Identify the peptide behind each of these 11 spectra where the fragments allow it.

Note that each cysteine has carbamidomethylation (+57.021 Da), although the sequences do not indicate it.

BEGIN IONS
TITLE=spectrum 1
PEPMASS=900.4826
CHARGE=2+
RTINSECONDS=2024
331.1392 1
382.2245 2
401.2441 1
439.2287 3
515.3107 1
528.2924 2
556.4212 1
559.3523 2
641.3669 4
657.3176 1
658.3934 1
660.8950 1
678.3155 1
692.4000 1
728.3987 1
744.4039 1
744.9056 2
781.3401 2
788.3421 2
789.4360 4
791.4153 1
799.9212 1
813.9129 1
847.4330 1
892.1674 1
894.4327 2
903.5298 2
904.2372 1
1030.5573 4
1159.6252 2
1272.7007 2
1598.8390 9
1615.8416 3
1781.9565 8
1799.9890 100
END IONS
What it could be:
1. ALQSQIQELTEQQKR 0.90
Fragment ions: {"b5": 528.2924, "b6": 641.3669, "y12 2+": 744.4039, "y12 2+ M+1": 744.9056, "y6": 789.4360, "y13-NH3 2+": 799.9212, "y9": 1159.6252, "y10": 1272.7007, "y13-NH3": 1598.8390, "y13": 1615.8416, "precursor": 1799.9890}

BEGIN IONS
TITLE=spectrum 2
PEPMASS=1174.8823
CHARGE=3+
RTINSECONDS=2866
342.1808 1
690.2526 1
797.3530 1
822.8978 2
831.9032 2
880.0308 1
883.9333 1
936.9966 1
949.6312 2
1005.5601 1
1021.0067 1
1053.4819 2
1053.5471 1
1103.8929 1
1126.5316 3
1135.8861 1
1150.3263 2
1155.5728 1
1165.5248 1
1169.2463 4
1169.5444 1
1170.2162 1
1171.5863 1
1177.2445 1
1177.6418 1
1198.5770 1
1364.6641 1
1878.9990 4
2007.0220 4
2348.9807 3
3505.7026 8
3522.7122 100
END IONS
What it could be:
1. NVQVVDGSNELRNPENLQVFTDQENCYNVK 0.60
Fragment ions: {"b3": 342.1808, "y6": 797.3530, "b19 2+": 1053.5471, "b11": 1155.5728, "precursor-NH3 3+": 1169.2463, "b18": 2007.0220, "precursor": 3522.7122}

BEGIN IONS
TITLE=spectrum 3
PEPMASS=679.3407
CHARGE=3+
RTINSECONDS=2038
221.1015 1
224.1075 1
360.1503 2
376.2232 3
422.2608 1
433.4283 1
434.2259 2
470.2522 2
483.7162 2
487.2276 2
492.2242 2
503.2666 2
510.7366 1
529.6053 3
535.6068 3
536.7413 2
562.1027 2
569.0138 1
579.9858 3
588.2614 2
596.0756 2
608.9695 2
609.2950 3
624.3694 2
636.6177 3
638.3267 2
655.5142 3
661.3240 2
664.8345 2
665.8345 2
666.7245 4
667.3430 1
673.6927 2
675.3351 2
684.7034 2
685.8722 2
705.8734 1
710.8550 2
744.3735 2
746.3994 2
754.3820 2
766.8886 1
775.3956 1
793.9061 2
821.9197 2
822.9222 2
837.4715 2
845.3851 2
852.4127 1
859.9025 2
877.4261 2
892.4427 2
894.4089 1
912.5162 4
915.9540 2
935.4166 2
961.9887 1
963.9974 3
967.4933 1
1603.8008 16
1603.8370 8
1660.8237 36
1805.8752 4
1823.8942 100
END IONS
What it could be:
1. LVYGPGVRVDENAYEQRA 0.70
Fragment ions: {"b3": 376.2232, "y4": 503.2666, "b13 2+": 685.8722, "y14-NH3 2+": 793.9061, "y15-H2O 2+": 821.9197, "b15-H2O 2+": 822.9222, "y17 2+": 961.9887, "y14": 1603.8008, "y15": 1660.8237, "y16-H2O": 1805.8752, "y16": 1823.8942}

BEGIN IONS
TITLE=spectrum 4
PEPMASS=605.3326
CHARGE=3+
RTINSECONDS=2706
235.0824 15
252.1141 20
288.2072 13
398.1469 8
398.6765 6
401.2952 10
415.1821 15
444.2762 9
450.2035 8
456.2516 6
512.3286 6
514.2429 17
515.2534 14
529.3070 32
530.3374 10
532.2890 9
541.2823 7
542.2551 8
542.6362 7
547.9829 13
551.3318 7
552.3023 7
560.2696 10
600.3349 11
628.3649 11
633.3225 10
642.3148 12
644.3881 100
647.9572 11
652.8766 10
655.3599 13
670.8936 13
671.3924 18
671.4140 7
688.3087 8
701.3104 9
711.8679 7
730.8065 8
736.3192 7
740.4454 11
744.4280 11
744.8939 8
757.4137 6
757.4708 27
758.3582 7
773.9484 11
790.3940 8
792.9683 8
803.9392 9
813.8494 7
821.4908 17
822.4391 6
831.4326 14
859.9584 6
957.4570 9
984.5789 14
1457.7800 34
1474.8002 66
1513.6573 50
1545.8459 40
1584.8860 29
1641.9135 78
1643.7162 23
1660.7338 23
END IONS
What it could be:
1. TAGPFGIVSGTKFEFKK 0.90
Fragment ions: {"y12 2+": 670.8936, "y12 2+ M+1": 671.3924, "y13 2+": 744.4280, "y14": 1584.8860, "y15": 1641.9135}

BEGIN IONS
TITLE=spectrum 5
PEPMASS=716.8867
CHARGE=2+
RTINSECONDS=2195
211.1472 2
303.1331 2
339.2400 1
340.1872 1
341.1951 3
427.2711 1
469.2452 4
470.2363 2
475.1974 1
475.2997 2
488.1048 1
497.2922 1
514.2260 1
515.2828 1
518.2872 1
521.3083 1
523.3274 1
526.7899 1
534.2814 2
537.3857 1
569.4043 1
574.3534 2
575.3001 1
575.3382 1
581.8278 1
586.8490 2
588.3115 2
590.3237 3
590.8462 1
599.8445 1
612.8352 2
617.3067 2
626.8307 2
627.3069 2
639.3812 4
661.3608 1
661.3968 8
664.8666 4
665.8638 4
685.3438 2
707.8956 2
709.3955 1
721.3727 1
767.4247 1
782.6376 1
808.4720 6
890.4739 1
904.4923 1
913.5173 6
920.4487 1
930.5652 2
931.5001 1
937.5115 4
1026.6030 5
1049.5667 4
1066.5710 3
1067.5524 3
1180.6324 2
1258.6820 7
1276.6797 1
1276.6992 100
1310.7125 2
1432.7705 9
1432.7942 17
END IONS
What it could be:
1. GVPLEEFSVKAEK 0.90
Fragment ions: {"y8 2+": 469.2452, "y4": 475.2997, "y5": 574.3534, "y10 2+": 590.3237, "y6": 661.3968, "precursor-H2O 2+": 707.8956, "y7": 808.4720, "y8": 937.5115, "y9": 1066.5710, "y11-H2O": 1258.6820, "y11": 1276.6797, "precursor": 1432.7942}

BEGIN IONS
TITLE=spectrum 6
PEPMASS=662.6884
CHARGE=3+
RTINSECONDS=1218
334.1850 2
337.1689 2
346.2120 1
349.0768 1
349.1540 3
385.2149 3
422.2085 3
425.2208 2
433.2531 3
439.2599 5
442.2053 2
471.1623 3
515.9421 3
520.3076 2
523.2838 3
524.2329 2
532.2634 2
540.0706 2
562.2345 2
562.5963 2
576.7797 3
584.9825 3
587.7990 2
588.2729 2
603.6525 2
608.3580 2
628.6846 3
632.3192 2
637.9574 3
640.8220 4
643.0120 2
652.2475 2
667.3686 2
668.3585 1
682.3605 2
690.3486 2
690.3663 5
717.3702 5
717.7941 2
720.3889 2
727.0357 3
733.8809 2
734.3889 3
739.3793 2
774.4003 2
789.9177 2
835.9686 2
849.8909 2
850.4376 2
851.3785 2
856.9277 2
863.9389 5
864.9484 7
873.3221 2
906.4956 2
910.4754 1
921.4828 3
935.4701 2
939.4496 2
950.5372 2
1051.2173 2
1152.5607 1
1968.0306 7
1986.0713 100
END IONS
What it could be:
1. VREPGQQNQDKVSPYIK 0.90
Fragment ions: {"b6 2+": 334.1850, "b3": 385.2149, "y4": 520.3076, "b10 2+": 576.7797, "y10-NH3 2+": 587.7990, "b11-NH3 2+": 632.3192, "b11 2+": 640.8220, "b6": 667.3686, "b12 2+": 690.3486, "b13 2+": 733.8809, "b13 2+ M+1": 734.3889, "y15-H2O 2+": 856.9277, "b15 2+": 863.9389, "y16-NH3 2+": 935.4701, "b10": 1152.5607, "precursor": 1986.0713}

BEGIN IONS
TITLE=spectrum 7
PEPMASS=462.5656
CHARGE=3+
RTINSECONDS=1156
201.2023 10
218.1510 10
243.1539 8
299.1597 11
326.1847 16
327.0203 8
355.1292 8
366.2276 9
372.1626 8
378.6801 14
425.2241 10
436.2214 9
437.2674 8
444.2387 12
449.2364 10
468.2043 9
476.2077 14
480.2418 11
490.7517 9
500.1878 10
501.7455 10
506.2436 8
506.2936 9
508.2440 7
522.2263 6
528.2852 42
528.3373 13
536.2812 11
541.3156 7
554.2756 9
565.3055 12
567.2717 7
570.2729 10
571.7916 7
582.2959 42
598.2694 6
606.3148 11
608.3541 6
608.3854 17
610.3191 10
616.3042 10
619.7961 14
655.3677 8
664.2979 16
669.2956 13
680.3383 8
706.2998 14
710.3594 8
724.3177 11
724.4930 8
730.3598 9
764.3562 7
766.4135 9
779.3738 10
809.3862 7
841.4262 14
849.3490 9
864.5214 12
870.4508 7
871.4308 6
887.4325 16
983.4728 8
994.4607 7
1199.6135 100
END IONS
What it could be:
1. WAGGKDDKYFAK 0.90
Fragment ions: {"y2": 218.1510, "int DDKY": 522.2263, "y4": 528.2852, "y9 2+": 536.2812, "b6-NH3": 598.2694, "y11": 1199.6135}

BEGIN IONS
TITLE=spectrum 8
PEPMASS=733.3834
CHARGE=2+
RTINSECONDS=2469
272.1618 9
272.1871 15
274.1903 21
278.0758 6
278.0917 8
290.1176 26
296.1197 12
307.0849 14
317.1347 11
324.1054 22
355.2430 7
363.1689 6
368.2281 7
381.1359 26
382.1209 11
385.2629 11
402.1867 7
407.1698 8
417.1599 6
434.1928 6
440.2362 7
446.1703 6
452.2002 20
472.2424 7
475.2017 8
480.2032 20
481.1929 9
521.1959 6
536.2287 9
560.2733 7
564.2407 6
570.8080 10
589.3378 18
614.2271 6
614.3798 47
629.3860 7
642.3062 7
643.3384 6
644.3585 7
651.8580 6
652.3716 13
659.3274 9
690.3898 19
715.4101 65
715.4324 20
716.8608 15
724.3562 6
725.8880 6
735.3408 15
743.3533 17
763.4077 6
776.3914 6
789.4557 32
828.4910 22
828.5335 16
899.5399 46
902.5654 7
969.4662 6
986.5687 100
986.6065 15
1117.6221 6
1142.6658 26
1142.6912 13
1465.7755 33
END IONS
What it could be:
1. YCGVSALTTQLPR 0.99
Fragment ions: {"int SAL": 272.1618, "b2": 324.1054, "y3-NH3": 368.2281, "y3": 385.2629, "a4": 452.2002, "b4": 480.2032, "y5": 614.3798, "y12-NH3 2+": 643.3384, "y12 2+": 651.8580, "y6": 715.4101, "y7": 828.4910, "y8": 899.5399, "y9": 986.5687, "y11": 1142.6658}

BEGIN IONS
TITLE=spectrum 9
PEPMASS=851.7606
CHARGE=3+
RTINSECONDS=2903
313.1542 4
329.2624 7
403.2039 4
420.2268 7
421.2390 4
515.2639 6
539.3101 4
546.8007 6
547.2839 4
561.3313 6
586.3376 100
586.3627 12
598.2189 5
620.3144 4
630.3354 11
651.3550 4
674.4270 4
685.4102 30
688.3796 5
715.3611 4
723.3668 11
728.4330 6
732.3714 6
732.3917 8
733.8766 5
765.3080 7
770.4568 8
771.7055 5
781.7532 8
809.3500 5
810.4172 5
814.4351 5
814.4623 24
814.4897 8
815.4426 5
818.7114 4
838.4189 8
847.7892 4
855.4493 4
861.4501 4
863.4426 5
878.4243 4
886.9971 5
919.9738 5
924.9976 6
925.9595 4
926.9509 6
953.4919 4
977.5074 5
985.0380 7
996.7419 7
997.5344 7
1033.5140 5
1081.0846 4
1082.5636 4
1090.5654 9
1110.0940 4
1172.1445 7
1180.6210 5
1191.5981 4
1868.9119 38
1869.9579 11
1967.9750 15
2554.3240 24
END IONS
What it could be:
1. GGGLYLSKGTGITEEFEEVPVQSR 0.90
Fragment ions: {"y5": 586.3376, "b7-H2O": 630.3354, "y6": 685.4102, "b15-H2O 2+": 723.3668, "b15 2+": 732.3714, "y14 2+": 810.4172, "y7": 814.4351, "b9-H2O": 815.4426, "b18-H2O 2+": 925.9595, "y17 2+": 953.4919, "b21 2+": 1082.5636, "y9": 1090.5654, "y21 2+": 1191.5981, "b18": 1868.9119, "b19": 1967.9750}

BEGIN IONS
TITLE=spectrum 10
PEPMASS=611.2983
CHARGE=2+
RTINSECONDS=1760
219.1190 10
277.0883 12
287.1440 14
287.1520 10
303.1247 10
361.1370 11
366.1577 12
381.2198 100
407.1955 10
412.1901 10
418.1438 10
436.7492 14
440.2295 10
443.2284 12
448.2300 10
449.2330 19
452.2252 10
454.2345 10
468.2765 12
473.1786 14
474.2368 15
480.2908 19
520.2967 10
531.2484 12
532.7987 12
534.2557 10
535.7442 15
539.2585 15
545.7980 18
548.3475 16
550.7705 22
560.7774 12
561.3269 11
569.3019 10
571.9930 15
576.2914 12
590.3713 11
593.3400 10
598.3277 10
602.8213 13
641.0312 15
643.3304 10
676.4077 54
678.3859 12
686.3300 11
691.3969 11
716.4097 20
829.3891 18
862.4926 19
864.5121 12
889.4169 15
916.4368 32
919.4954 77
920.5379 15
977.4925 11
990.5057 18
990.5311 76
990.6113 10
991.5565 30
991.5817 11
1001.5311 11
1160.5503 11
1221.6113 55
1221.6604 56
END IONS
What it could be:
1. ACAGGEPVVSFK 0.90
Fragment ions: {"y3": 381.2198, "y4": 480.2908, "y6": 676.4077, "y9": 919.4954, "y10": 990.5311}

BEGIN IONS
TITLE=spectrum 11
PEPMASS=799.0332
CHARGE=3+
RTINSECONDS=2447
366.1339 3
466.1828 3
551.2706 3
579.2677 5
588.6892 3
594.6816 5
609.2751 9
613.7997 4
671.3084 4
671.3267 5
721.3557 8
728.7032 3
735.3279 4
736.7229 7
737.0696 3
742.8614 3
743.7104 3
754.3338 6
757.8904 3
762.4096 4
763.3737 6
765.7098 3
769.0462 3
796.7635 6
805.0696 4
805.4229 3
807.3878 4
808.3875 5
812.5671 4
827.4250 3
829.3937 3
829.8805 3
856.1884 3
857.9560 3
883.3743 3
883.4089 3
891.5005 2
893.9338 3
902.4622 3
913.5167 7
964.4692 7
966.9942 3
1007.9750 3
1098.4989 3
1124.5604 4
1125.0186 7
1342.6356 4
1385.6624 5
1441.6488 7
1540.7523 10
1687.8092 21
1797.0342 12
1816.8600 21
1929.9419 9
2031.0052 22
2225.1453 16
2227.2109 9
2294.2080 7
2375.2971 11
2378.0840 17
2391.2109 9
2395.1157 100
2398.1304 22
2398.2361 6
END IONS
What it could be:
1. FGCTLEFVTNKSQEGSQFCR 0.90
Fragment ions: {"b4": 466.1828, "a5": 551.2706, "b5": 579.2677, "y10 2+": 613.7997, "y6": 754.3338, "y7": 883.3743, "y12": 1441.6488, "y13": 1540.7523, "y14": 1687.8092, "y15": 1816.8600, "y16": 1929.9419, "y17": 2031.0052, "precursor": 2395.1157}

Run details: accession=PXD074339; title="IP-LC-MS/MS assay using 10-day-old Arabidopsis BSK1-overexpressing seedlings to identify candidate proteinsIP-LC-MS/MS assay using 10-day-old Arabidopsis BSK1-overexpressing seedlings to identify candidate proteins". Sample source (organism): Arabidopsis thaliana. Seedling proteins extracted in sucrose/Tris buffer, anti-GFP magnetic bead immunoprecipitation, DTT reduction, iodoacetamide alkylation, trypsin digestion; Easy-nLC 1200 coupled to timsTOF Pro LC-MS/MS. The sample: material: seedlings; time: 10 days; extract: anti-GFP immunoprecipitation. The enzyme used for digestion was trypsin. Precursors were fragmented using CID; instrument: timsTOF Pro.